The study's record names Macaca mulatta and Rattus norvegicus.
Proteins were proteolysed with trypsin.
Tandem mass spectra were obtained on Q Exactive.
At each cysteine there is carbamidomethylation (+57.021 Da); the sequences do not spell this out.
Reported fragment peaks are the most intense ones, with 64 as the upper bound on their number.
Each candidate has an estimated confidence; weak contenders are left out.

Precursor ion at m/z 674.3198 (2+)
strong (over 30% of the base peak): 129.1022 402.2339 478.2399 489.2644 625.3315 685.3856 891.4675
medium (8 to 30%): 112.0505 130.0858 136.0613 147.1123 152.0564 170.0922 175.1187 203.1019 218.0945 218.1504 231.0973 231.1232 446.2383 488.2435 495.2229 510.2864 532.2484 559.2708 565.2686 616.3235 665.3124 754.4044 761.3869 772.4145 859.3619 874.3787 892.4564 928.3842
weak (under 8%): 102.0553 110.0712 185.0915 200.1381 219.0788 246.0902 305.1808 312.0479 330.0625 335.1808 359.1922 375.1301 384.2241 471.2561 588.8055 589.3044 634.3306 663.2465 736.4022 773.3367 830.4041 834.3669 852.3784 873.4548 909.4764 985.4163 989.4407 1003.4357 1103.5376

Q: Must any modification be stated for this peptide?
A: Yes, as follows: phosphorylation on S5.

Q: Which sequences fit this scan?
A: TEKHS[+79.9663]PVSPSAK
Assignment confidence: 99%

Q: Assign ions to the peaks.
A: 102.0553 [Imm-E] | 110.0712 [Imm-H] | 129.1022 [y1-18] | 130.0858 [y1-17] | 147.1123 [y1] | 185.0915 [int. SP] | 200.1381 [y2-18] | 203.1019 [a2] | 218.1504 [y2] | 231.0973 [b2] | 305.1808 [y3] | 359.1922 [b3] | 384.2241 [y4-18] | 402.2339 [y4] | 446.2383 [y9-98^2+] | 471.2561 [y5-18] | 478.2399 [b4-18] | 489.2644 [y5] | 495.2229 [y9^2+] | 510.2864 [y10-98^2+] | 559.2708 [y10^2+] | 565.2686 [b5-98] | 625.3315 [precursor-98^2+] | 663.2465 [b5] | 665.3124 [precursor-18^2+] | 685.3856 [y7] | 754.4044 [y8-98] | 761.3869 [b7-98] | 834.3669 [y8-18] | 852.3784 [y8] | 859.3619 [b7] | 891.4675 [y9-98] | 928.3842 [b8-18] | 989.4407 [y9] | 1103.5376 [b11-98]

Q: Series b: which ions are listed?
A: b2, b3, b5 and b7.

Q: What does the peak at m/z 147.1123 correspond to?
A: Ion: y1. m/z: 147.1123. Corresponds to the last residue (K), charge 1+.

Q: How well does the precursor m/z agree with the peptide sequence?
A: The calculated value is m/z 674.3188, and the resulting error is +1.4 ppm.

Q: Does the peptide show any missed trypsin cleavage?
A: Number missed: 1, directly after K3.